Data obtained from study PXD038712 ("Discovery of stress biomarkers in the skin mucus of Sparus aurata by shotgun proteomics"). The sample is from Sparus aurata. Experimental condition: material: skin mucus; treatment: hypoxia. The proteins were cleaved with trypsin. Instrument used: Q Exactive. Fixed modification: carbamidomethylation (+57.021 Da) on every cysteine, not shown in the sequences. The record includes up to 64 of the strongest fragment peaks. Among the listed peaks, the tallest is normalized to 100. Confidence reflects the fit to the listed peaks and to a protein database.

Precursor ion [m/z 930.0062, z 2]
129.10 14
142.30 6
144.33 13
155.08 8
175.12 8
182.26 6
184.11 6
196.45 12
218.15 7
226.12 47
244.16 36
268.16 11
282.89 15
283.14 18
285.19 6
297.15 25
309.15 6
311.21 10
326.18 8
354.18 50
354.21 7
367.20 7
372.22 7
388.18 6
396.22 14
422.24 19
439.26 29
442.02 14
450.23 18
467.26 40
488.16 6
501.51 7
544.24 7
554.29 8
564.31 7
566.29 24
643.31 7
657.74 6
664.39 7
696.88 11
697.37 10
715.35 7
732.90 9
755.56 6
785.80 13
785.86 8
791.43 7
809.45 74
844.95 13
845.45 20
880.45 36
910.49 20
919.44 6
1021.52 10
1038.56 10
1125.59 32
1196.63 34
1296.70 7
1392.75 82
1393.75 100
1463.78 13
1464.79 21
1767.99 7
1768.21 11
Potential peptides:
1) IGPQAPVASQTPPTAAQPK, 99%
Modifications: none
Theoretical neutral mass: 1857.9949 Da
Mass error: +1.6 ppm
Matched intensity: 73%
Bond coverage: 12 of 18
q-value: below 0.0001
Protein match: Zinc finger protein 346 (ZNF346, A0A671XG34)
Location: 141-159
Species: Sparus aurata
Precursor neutral mass: 1857.998 Da
Residues the ladder does not order: I1-G2, P12-A16, P18-K19
Labelled peaks: 129.10 y1-H2O | 155.08 internal-GP | 226.12 internal-PQ | 244.16 y2 | 268.16 b3 | 283.14 internal-GPQ | 297.15 internal-PQA | 354.18 internal-GPQA | 354.21 y3-H2O | 367.20 internal-PPTA | 372.22 y3 | 388.18 internal-ASQT | 396.22 b4 | 439.26 a5 | 450.23 b5-NH3 | 467.26 b5 | 554.29 y11-H2O++ | 564.31 b6 | 566.29 internal-PPTAAQ | 696.88 y14++ | 809.45 y8 | 844.95 y17++ | 845.45 y17++ 13C | 910.49 y9 | 1021.52 y10-NH3 | 1038.56 y10 | 1125.59 y11 | 1196.63 y12 | 1392.75 y14 | 1393.75 y14 13C | 1463.78 y15 | 1464.79 y15 13C